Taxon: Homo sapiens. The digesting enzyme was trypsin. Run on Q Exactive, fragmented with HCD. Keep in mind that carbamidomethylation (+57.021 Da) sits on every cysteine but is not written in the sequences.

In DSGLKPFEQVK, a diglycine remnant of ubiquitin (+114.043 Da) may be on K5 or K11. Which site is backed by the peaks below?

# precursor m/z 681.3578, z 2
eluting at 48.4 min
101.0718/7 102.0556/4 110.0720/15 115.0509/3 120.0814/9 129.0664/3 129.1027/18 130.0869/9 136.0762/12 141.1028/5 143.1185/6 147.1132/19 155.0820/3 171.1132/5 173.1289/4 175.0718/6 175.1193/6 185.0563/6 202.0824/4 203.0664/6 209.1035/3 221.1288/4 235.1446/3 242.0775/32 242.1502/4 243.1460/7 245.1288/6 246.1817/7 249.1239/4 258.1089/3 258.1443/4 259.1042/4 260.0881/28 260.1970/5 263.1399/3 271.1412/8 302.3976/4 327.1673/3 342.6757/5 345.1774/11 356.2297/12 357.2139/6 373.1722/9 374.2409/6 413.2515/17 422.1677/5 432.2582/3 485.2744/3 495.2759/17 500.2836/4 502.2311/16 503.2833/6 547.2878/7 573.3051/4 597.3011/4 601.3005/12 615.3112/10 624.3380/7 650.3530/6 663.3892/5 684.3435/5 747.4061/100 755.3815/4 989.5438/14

The modification resides on K5; written in full, DSGLK[GG]PFEQVK. y(1) at 147.1132, b(5) at 615.3112 and y(6) at 747.4061 can be explained by K5 but not by K11.

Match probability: 99%
Annotated peaks: Q immonium = 101.0718 | E immonium = 102.0556 | F immonium = 120.0814 | y(1)-H2O = 129.1027 | y(1)-NH3 = 130.0869 | internal GL-CO = 143.1185 | y(1) = 147.1132 | internal GL = 171.1132 | a(2) = 175.0718 | b(2)-H2O = 185.0563 | b(2) = 203.0664 | b(3)-H2O = 242.0775 | internal PF = 245.1288 | y(2) = 246.1817 | internal EQ = 258.1089 | internal SGL = 258.1443 | b(3) = 260.0881 | a(4) = 345.1774 | y(3)-H2O = 356.2297 | y(3)-NH3 = 357.2139 | b(4) = 373.1722 | y(3) = 374.2409 | internal GLK[GG] = 413.2515 | y(4)-H2O = 485.2744 | y(7) 2+ = 495.2759 | internal SGLK[GG] = 500.2836 | internal PFEQ = 502.2311 | y(4) = 503.2833 | b(5)-H2O = 597.3011 | internal PFEQV = 601.3005 | b(5) = 615.3112 | y(5) = 650.3530 | y(6) = 747.4061 | y(7) = 989.5438